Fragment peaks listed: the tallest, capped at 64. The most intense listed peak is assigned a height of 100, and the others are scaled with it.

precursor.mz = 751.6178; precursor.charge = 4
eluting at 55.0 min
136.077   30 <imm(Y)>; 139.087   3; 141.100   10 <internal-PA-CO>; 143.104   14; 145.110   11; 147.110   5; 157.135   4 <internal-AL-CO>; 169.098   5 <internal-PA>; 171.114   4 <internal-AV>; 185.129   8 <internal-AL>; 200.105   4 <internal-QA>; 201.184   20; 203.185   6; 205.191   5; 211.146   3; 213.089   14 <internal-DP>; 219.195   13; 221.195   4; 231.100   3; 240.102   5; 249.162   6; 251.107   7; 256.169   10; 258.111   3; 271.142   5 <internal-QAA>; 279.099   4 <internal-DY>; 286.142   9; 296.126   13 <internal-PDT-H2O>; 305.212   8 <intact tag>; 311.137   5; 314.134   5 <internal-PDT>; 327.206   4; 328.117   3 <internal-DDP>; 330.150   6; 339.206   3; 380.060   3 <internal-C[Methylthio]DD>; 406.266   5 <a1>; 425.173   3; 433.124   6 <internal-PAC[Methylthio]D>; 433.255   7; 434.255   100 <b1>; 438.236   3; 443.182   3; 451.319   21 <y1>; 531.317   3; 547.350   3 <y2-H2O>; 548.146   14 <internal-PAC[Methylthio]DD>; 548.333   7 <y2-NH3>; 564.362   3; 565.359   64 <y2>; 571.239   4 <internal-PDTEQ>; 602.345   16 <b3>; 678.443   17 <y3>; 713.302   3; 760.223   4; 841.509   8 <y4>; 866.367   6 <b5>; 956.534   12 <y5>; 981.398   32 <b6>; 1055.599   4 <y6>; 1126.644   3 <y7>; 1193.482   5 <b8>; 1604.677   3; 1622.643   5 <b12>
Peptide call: [iTRAQ8plex]-EPAC[Methylthio]DDPDTEQAALAAVDYINK[iTRAQ8plex]
Match confidence: 99%
Modified residues: an iTRAQ 8-plex tag on the N-terminus, methylthio (MMTS) blocking on C4 and an iTRAQ 8-plex tag on K22 | Molecular formula: C114[13C]14H203N31[15N]2O45S2 | Calculated mass: 3002.4463 Da | Bond coverage: 13 of 21 | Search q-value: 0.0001 | Protein: Alpha-2-HS-glycoprotein (AHSG, P12763) | Location: 29-50 | Neutral mass: 3002.442 Da | Order not shown by the fragments: P2-A3, C4-D5, P7-D8, T9-A12, A13-A15

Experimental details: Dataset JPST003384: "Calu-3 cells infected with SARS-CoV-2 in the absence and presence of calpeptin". Sample species: Homo sapiens. The sample: strain: Calu-3; material: cells. The protease here was trypsin. The mass spectrometer used for acquisition was TripleTOF 5600.